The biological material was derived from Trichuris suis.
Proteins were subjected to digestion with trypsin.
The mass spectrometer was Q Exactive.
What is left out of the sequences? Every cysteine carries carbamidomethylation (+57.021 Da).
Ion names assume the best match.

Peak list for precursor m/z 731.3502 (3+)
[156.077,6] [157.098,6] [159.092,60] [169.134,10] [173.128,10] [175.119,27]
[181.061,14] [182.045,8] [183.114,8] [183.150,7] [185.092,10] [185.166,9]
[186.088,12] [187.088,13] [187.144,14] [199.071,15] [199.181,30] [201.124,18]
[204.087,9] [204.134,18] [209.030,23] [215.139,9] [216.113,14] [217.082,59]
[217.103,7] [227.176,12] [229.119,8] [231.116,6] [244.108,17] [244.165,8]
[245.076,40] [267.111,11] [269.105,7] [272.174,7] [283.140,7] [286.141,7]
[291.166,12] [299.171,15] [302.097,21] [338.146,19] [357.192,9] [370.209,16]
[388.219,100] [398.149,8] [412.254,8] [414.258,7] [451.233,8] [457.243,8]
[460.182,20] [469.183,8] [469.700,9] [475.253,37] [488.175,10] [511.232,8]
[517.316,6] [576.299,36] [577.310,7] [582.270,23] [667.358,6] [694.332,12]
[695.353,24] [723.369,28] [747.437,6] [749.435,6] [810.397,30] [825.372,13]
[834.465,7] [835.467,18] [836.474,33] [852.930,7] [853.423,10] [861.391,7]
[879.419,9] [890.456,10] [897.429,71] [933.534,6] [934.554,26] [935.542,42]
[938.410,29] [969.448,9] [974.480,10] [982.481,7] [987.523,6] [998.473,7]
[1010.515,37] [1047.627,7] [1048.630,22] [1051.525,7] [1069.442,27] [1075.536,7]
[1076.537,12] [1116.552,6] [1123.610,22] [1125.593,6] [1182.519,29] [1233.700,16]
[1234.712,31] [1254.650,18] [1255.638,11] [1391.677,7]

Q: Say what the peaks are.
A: 157.098 [internal SP-CO], 159.092 [W immonium], 173.128 [internal IS-CO], 183.114 [internal IS-H2O], 185.092 [internal SP], 199.181 [internal LI-CO], 201.124 [internal IS], 204.134 [y2], 216.113 [internal GW-CO], 217.082 [a2], 227.176 [internal LI], 229.119 [y5-H2O++], 244.108 [internal GW], 245.076 [b2], 267.111 [internal EH], 269.105 [internal HM], 286.141 [internal TSP], 291.166 [y3], 302.097 [b3], 338.146 [internal AEH], 357.192 [internal GWL], 370.209 [y4-H2O], 388.219 [y4], 398.149 [internal EHM], 451.233 [internal LAEH], 457.243 [y5-H2O], 460.182 [a4], 469.183 [internal AEHM], 469.700 [b8++], 475.253 [y5], 488.175 [b4], 511.232 [internal EHML], 576.299 [y6], 723.369 [y7], 810.397 [y8], 852.930 [y16++], 879.419 [y9-H2O], 897.429 [y9], 938.410 [b8], 974.480 [y18++], 1010.515 [y10], 1069.442 [b9], 1123.610 [y11], 1182.519 [b10], 1254.650 [y12], 1391.677 [y13]

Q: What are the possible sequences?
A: DEGWLAEHMLISSFTSPSGK
Conf.: very high, 99%
Close rivals: none

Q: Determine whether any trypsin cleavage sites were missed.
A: No site was missed.

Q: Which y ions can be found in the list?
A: y2, y3, y4, y5, y6, y7, y8, y9, y10, y11, y12, y13, y16 and y18.